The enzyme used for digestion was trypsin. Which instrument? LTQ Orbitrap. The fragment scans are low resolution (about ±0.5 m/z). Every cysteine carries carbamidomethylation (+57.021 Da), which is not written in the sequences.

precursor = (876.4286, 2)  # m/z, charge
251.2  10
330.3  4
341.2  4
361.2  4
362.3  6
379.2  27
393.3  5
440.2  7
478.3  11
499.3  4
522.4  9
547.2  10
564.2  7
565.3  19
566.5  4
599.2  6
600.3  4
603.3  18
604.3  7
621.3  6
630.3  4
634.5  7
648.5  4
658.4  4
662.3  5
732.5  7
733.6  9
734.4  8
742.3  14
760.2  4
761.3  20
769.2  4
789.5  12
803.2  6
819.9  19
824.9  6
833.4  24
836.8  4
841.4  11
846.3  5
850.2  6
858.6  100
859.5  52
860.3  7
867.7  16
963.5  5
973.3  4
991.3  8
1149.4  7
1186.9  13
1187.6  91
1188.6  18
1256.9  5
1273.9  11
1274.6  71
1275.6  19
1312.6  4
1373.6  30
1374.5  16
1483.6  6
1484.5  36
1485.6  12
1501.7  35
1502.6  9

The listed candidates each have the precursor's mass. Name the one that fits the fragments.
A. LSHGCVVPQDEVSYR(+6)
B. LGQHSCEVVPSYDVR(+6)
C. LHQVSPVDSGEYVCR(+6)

C fits best.

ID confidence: 0.99
Peaks accounted for: 251.2 is b2 | 341.2 is y2 | 361.2 is b3-H2O | 362.3 is b3-NH3 | 379.2 is b3 | 440.2 is y3 | 478.3 is b4 | 547.2 is b5-H2O | 565.3 is b5 | 603.3 is y4 | 604.3 is y4 iso1 | 634.5 is a6 | 662.3 is b6 | 732.5 is y5 | 742.3 is y13-H2O(2+) | 761.3 is b7 | 789.5 is y6 | 819.9 is y14(2+) | 867.7 is precursor-H2O(2+) | 963.5 is b9 | 973.3 is y8-H2O | 991.3 is y8 | 1187.6 is y10 | 1188.6 is y10 iso1 | 1274.6 is y11 | 1275.6 is y11 iso1 | 1312.6 is b12 | 1373.6 is y12 | 1374.5 is y12 iso1 | 1501.7 is y13 | 1502.6 is y13 iso1